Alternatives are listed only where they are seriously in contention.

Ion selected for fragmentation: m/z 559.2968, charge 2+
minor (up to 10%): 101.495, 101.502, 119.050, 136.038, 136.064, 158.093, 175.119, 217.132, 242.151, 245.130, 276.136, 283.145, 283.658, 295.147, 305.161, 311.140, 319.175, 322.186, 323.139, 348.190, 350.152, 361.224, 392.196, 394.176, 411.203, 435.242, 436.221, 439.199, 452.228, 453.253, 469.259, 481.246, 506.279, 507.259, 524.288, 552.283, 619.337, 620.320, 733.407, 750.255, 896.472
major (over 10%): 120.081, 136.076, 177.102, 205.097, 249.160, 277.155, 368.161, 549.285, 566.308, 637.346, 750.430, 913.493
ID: GFYLAPFFR
Confidence: very high, 99%
Modifications: none | Matched intensity: 93% | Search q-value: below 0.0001 | From protein: DUF3575 domain-containing protein (Celly_0556, F0RAJ8) | Residues: 129-137 | Protein's organism: Cellulophaga lytica
Annotation: 637.346 is y5 | 136.076 is immonium Y | 566.308 is y4 | 750.430 is y6 | 913.493 is y7 | 177.102 is a2 | 368.161 is b3 | 249.160 is int. YL-CO | 205.097 is b2 | 120.081 is immonium F | 277.155 is int. YL | 549.285 is y4-NH3 | 175.119 is y1 | 283.658 is y4(2+) | 305.161 is y2-NH3 | 620.320 is y5-NH3 | 524.288 is a5 | 481.246 is b4 | 283.145 is int. FY-CO | 469.259 is y3 | 245.130 is int. PF | 322.186 is y2 | 452.228 is y3-NH3 | 319.175 is y5(2+) | 311.140 is int. FY | 350.152 is b3-H2O | 392.196 is int. PFF | 453.253 is a4 | 733.407 is y6-NH3 | 158.093 is y1-NH3 | 552.283 is b5 | 896.472 is y7-NH3 | 348.190 is int. YLA | 217.132 is int. PF-CO

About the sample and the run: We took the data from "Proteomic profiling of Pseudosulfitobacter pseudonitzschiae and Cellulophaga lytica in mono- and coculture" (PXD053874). Species in the dataset: Cellulophaga lytica and Pseudosulfitobacter pseudonitzschiae. Conditions of this sample: material: cells from agar colonies; medium: RMAR agar (1.2% agar). Digestion of the proteins employed trypsin. Fragmentation: HCD; instrument: Orbitrap Exploris 480.